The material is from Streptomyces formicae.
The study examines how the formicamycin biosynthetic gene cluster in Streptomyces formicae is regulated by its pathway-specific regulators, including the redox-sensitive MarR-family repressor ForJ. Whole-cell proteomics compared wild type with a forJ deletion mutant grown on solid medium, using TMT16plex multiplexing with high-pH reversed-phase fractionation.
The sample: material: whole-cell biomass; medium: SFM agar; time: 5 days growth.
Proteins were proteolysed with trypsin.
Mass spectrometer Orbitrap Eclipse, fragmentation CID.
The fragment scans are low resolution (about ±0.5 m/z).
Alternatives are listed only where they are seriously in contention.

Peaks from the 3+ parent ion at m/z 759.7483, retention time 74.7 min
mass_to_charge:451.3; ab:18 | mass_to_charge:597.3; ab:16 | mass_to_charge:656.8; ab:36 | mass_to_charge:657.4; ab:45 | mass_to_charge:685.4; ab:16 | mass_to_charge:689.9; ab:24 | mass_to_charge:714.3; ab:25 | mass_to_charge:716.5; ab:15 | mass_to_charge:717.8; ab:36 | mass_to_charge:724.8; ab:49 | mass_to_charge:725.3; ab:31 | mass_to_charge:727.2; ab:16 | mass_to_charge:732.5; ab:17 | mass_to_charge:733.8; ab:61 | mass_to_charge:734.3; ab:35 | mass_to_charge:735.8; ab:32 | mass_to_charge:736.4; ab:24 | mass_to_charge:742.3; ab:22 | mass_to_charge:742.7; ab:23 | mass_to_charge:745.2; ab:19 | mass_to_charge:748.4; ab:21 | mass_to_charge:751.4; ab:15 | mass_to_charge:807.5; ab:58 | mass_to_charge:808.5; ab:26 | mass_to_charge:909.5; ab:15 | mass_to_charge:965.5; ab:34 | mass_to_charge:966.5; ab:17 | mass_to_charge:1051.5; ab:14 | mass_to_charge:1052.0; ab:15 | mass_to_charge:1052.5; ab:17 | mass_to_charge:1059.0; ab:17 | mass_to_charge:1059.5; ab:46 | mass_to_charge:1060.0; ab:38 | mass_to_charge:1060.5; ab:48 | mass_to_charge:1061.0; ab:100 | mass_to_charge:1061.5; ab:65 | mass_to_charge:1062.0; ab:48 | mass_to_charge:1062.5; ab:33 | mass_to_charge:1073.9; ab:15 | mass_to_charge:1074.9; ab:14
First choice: (+304.21)-LREEFGFEGTPIHVSVR 0.90
Mods: a TMTpro tag on the N-terminus; Formula: C97[13C]7H162N26[15N]2O29; Calculated mass: 2276.2238 Da; Precursor error: -0.3 ppm; Organism: Streptomyces formicae; Observed mass: 2276.223 Da
Marked peaks: 597.3 y5, 656.8 b8^2, 685.4 b9^2 or b3-18, 735.8 b10^2, 807.5 y7, 808.5 y7 M+1, 909.5 b13^2, 965.5 y9, 966.5 y9 M+1, 1052.5 b16^2